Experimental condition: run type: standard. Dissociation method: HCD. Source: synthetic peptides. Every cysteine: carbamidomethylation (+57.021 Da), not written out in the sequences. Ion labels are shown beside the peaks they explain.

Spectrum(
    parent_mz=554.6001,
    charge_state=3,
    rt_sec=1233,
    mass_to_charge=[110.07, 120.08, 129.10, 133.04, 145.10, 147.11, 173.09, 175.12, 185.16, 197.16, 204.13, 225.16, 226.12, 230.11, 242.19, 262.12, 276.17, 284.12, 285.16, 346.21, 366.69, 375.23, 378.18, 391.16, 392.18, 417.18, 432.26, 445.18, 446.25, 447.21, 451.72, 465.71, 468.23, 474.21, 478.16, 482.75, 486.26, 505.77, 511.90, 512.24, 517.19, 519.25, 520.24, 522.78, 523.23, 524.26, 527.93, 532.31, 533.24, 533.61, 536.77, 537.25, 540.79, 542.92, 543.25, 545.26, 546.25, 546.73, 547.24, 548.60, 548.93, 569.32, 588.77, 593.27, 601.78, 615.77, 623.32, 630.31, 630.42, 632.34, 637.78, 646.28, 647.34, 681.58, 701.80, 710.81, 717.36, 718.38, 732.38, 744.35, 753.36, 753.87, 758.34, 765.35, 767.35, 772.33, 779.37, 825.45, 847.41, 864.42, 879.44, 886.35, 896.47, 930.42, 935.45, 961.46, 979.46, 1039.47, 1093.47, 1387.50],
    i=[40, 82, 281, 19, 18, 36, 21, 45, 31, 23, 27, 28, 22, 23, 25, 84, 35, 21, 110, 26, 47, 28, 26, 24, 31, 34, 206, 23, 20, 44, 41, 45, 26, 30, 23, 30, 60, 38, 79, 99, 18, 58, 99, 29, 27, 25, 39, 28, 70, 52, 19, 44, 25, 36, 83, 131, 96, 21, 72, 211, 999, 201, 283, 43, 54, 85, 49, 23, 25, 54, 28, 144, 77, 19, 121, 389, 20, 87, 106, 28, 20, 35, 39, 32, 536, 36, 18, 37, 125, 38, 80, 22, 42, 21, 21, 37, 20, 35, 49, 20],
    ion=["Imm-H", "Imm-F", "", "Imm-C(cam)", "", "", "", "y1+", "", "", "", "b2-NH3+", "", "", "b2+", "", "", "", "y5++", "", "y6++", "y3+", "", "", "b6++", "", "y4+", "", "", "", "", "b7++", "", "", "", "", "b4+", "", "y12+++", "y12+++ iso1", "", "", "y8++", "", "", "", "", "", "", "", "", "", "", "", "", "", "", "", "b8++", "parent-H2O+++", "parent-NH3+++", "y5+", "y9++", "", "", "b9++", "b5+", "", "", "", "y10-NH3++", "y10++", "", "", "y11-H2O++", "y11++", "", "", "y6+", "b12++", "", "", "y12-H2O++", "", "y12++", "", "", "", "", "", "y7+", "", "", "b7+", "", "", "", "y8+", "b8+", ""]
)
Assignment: KLEDHCFYHGTVR - 99%
PTMs: only the fixed ones | Molecular formula: C73H108N22O21S | Precursor mass error: +0.3 ppm | Matched intensity: 62% | Neutral mass: 1660.778 Da